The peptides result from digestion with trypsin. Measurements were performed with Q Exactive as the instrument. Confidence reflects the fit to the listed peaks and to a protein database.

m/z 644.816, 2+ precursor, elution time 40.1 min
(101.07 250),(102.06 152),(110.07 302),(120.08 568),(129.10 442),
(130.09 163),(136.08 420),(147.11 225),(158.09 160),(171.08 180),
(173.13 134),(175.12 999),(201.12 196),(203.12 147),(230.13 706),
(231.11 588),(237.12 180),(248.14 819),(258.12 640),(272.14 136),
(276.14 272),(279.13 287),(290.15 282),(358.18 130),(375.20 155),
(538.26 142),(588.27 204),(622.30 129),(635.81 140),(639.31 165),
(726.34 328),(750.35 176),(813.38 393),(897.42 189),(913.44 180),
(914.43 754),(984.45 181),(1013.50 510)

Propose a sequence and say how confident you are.
QFVTSSTTFN(deam)R
Probability correct: 0.98

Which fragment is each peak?
101.07 a1+, 120.08 immonium F, 158.09 y1-NH3+, 173.13 VT-CO internal, 175.12 y1+, 201.12 VT internal, 248.14 a2+, 258.12 b2-H2O+, 272.14 y2-H2O+, 276.14 b2+, 290.15 y2+, 358.18 b3-NH3+, 375.20 b3+, 538.26 y4+, 635.81 precursor-H2O++, 639.31 y5+, 726.34 y6+, 813.38 y7+, 914.43 y8+, 1013.50 y9+

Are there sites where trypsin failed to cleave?
No, none.

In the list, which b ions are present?
b2 and b3.